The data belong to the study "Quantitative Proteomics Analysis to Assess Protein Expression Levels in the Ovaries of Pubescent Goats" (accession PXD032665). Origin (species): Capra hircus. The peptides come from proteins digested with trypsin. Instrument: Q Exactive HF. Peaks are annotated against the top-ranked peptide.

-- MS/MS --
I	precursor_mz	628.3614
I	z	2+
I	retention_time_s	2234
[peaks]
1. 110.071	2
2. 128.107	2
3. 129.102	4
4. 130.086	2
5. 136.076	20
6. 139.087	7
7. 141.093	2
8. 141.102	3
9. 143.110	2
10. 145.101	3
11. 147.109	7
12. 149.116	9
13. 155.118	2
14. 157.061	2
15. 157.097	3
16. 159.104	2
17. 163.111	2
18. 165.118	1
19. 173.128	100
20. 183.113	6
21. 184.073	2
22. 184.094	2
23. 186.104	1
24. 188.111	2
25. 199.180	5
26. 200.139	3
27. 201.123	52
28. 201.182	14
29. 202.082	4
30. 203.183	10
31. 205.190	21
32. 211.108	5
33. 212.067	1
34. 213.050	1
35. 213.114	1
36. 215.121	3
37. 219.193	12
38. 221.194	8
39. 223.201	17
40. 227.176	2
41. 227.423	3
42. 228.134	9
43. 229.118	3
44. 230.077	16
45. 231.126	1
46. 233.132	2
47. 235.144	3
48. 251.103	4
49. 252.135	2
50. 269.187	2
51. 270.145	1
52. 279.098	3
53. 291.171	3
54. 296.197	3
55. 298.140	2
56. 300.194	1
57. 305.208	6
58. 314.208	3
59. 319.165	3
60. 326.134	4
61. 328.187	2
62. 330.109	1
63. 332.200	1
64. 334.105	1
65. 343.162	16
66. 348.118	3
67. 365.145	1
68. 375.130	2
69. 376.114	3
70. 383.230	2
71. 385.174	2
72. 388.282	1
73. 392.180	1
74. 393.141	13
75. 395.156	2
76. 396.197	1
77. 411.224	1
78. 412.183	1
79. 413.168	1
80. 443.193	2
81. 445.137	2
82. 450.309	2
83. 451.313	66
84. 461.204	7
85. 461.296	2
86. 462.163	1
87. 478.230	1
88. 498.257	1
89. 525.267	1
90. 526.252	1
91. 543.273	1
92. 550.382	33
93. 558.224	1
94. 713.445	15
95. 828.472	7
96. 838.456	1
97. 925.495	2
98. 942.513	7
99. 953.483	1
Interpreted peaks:
  451.313 y1 +K(itraq8)
  550.382 y2 +V
  713.445 y3 +Y
  828.472 y4 +D
  942.513 y5 +N
  201.123 b2 +SL
  314.208 b3 +I
  543.273 b5 +ND
  925.495 y5-NH3
  183.113 b2-H2O
  296.197 b3-H2O
  411.224 b4-NH3
  525.267 b5-H2O
  526.252 b5-NH3
  173.128 a2
  199.180 internal-LI-CO
  200.139 internal-IN-CO
  202.082 internal-ND-CO
  227.176 internal-LI
  228.134 internal-IN
  230.077 internal-ND
  251.103 internal-DY-CO
  279.098 internal-DY
  343.162 internal-IND
  393.141 internal-NDY
  136.076 Y immonium
  305.208 intact tag
Match: SLINDYVK(itraq8)
Conf.: high, 99%
Other possibilities: none
PTMs: an iTRAQ 8-plex tag on K8
Chemical formula: C50[13C]7H94N13[15N]O17
Precursor mass error: -3.5 ppm
Intensity explained: 63%
Residues the ladder does not order: S1-L2